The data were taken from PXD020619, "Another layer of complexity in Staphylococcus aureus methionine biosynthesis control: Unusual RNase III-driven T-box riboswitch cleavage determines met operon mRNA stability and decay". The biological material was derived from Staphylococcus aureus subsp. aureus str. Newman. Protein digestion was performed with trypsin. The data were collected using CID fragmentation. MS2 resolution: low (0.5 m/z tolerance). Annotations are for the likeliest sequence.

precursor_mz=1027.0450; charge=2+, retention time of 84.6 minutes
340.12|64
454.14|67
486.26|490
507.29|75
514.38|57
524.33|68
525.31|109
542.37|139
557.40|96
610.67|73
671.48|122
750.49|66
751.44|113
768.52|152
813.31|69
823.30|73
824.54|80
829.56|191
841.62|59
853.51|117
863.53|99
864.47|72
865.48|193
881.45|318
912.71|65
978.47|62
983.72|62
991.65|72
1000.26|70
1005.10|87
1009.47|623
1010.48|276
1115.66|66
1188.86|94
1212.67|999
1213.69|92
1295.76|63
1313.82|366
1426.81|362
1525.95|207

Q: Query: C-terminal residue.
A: R (arginine).

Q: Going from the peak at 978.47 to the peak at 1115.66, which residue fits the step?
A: With a residue mass of 137.06, histidine (H) matches the gap of 137.19.

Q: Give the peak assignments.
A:
- b13-H2O++, 671.48
- y15++, 813.31
- b8-NH3, 824.54
- b8, 841.62
- y8, 865.48
- y9, 978.47
- y18++, 983.72
- y10, 1115.66
- b11, 1188.86
- y11, 1212.67
- y11 isotope, 1213.69
- y12-H2O, 1295.76
- y12, 1313.82
- y13, 1426.81
- y14, 1525.95

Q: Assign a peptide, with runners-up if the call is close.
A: SLNNVVLTPHIGNATFEAR
ID confidence: confident, 99%